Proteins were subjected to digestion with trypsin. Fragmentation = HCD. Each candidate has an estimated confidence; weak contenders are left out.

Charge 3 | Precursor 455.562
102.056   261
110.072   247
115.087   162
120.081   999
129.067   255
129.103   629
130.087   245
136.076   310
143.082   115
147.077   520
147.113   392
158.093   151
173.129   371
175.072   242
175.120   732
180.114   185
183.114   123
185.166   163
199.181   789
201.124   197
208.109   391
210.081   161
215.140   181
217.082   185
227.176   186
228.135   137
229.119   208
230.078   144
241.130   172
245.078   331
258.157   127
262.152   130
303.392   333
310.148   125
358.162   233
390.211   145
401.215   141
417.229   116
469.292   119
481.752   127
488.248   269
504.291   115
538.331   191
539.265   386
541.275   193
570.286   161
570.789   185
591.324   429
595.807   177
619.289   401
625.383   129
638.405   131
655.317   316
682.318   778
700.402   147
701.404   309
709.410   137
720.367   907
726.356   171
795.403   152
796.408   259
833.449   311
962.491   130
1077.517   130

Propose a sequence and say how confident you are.
SSIDEIESNKSR
Confidence in the match: 0.99
Next best: none found

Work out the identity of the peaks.
- y1+, 175.120
- y2+, 262.152
- y4+, 504.291
- y5+, 591.324
- y6+, 720.367
- y7+, 833.449
- y7++, 417.229
- y8+, 962.491
- y8++, 481.752
- y9+, 1077.517
- y9++, 539.265
- y10++, 595.807
- b2+, 175.072
- y1-NH3+, 158.093
- a2+, 147.077
- internal-IDE, 358.162
- imm. E, 102.056

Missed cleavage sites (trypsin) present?
1: after K10.